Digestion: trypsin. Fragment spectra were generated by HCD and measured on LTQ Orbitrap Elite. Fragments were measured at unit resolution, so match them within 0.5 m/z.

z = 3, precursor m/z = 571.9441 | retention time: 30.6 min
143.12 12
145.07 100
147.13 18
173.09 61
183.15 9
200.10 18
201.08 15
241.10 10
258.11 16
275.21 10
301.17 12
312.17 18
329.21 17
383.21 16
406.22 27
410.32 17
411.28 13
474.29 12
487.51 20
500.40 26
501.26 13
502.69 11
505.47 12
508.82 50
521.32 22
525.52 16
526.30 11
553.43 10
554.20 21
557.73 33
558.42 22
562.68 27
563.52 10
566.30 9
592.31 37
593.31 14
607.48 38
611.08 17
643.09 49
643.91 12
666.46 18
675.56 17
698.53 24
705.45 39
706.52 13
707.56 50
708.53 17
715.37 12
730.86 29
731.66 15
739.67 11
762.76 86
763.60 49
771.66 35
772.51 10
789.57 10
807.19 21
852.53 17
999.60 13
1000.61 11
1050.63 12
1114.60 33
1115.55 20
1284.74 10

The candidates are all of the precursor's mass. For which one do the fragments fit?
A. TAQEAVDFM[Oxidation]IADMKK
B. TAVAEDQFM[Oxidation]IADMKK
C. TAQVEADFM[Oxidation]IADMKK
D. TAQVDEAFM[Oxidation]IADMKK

A (TAQEAVDFM[Oxidation]IADMKK). b and y ions with a match: 21 for A, 13 for B, 18 for C and 16 for D.

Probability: 99%
Fragment assignments: 145.07 = a2 | 147.13 = y1 | 173.09 = b2 | 275.21 = y2 | 301.17 = b3 | 406.22 = y3 | 500.40 = y8++ | 505.47 = b9++ | 521.32 = y4 | 557.73 = y9++ | 566.30 = parent-H2O+++ | 592.31 = y5 | 593.31 = y5 M+1 | 607.48 = y10++ | 643.09 = y11++ | 698.53 = y12-H2O++ | 705.45 = y6 | 706.52 = y6 M+1 | 707.56 = y12++ | 715.37 = b7 | 771.66 = y13++ | 807.19 = y14++ | 852.53 = y7 | 999.60 = y8 | 1114.60 = y9 | 1115.55 = y9 M+1 | 1284.74 = y11